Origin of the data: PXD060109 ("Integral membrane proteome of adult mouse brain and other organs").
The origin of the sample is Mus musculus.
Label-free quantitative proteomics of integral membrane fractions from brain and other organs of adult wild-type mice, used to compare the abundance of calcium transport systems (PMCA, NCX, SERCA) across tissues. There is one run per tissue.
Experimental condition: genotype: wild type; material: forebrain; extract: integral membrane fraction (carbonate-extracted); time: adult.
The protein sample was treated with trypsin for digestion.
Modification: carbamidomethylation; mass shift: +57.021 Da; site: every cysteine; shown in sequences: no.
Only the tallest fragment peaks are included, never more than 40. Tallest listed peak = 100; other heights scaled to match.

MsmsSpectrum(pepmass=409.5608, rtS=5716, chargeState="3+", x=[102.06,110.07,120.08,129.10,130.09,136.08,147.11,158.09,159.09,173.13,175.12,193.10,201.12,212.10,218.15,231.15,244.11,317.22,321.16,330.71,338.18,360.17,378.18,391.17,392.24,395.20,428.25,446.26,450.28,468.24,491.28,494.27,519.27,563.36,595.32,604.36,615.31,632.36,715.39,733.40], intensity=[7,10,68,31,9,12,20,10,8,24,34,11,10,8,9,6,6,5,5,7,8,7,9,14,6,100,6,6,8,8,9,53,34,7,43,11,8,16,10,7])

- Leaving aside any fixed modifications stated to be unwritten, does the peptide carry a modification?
  No, there is none to report.

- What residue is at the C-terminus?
  Arginine [R].

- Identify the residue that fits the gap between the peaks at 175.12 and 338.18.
  Gap: 163.06 | Match: tyrosine (Y) | Residue mass: 163.06

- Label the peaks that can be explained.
  m/z 120.08: immonium F
m/z 136.08: immonium Y
m/z 158.09: b2^2
m/z 159.09: immonium W
m/z 173.13: internal TV-CO
m/z 175.12: y1
m/z 201.12: internal TV
m/z 244.11: internal WG
m/z 321.16: y2-NH3
m/z 338.18: y2
m/z 378.18: y3-NH3
m/z 391.17: internal WGF
m/z 395.20: y3
m/z 491.28: a4
m/z 494.27: y4
m/z 519.27: b4
m/z 595.32: y5
m/z 604.36: a5
m/z 632.36: b5
m/z 715.39: b6-H2O
m/z 733.40: b6

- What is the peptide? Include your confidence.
  KWGFITVGYR
How sure: confident, 99%

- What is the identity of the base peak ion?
  The annotation at m/z 395.20 is y3, which stands for the last 3 residues (GYR), charge 1+.

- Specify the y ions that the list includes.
  y1, y2, y3, y4 and y5.

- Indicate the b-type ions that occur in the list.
  b2, b4, b5 and b6.

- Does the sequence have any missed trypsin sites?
  Missed sites: 1, after K1.